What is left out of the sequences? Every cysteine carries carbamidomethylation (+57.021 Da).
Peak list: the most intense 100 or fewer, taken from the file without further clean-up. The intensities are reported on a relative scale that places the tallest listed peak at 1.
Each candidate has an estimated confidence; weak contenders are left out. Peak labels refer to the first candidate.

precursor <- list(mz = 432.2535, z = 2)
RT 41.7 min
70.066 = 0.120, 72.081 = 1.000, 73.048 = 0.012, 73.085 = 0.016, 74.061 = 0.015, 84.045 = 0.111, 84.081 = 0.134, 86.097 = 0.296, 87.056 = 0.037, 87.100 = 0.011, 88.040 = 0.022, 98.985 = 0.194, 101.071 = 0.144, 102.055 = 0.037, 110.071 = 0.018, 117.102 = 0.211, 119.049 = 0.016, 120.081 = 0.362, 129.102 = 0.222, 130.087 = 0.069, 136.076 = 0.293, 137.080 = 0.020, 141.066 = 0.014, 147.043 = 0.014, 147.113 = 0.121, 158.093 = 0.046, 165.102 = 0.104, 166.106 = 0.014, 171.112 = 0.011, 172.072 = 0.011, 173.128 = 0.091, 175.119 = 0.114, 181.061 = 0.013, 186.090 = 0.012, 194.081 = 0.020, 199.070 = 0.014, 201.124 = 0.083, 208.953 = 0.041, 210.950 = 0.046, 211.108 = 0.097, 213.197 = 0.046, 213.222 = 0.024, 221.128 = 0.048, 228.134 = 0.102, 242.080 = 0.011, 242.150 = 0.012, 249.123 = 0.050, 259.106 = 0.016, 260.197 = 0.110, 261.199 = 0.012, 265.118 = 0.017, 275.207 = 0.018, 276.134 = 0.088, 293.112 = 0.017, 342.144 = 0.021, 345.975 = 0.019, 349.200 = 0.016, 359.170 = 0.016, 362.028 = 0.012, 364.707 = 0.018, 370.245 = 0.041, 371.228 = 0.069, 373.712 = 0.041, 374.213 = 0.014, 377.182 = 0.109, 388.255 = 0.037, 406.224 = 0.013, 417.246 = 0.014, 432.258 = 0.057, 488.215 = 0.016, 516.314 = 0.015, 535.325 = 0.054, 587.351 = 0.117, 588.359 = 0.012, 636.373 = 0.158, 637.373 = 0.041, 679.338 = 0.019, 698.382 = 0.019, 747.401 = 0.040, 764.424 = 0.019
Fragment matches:
147.113	y1
260.197	y2
388.255	y3
535.325	y4
636.373	y5
764.424	y6
228.134	b2
129.102	y1-H2O
130.087	y1-NH3
370.245	y3-H2O
371.228	y3-NH3
747.401	y6-NH3
373.712	y6-H2O++
211.108	b2-NH3
221.128	int(TF-CO)
242.150	int(QL)
249.123	int(TF)
276.134	int(FQ)
359.170	int(QTF-H2O)
377.182	int(QTF)
72.081	immonium V
74.061	immonium T
84.045	immonium Q-NH3
84.081	immonium K-NH3
86.097	immonium L/I
101.071	immonium Q
120.081	immonium F
73.085	immonium V M+1
87.100	immonium L/I M+1
261.199	y2 M+1
374.213	y6-H2O++ M+1
637.373	y5 M+1
Ranking:
* VQTFQLK (confidence 0.99)
PTMs: none; Chemical formula: C40H66N10O11; Calculated monoisotopic mass: 862.4913 Da; Mass error: +1.4 ppm; Backbone bonds with an ion: 6 of 6; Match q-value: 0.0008; From protein: Endoglucanase (DPMN_065642, A0A9D3YWV0); Protein's organism: Dreissena polymorpha; Measured neutral mass: 862.492 Da; Order not shown by the fragments: none

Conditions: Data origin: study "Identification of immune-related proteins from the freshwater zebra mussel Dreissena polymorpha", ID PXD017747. organism=Dreissena polymorpha. Digestion enzyme: trypsin. The measurements were made on Q Exactive HF.